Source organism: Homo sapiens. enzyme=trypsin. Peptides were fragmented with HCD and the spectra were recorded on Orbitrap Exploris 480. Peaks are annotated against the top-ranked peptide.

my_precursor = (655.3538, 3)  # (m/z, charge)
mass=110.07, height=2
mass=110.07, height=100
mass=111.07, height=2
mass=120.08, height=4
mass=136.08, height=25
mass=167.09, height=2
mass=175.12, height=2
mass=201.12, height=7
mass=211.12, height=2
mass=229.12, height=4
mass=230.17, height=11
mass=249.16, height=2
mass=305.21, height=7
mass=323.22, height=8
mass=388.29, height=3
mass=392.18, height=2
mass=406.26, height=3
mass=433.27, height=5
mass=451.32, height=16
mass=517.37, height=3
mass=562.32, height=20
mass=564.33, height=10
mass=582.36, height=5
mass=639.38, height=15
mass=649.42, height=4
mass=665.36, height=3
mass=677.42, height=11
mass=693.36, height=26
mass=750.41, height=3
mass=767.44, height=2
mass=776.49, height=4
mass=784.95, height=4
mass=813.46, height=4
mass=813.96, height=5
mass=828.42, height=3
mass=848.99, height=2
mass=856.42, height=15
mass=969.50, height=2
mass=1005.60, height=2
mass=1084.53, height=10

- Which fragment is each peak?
  y1 451.32 | y2 582.36 | y3 639.38 | y4 767.44 | b1 433.27 | b2 562.32 | b3 693.36 | b4 856.42 | b5 969.50 | b6 1084.53 | y4-NH3 750.41 | a3 665.36 | a4 828.42 | internal-ID-CO 201.12 | internal-ID 229.12 | internal-YID 392.18 | Imm-Y 136.08 | tag ion 305.21

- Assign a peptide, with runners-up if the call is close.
  (tmtpro)-QEMYIDLQGMK(tmtpro) (prob. 0.99)

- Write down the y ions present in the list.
  y1, y2, y3 and y4.

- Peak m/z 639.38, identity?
  m/z 639.38 is assigned as y3, that is, the last 3 residues (GMK), charge 1+.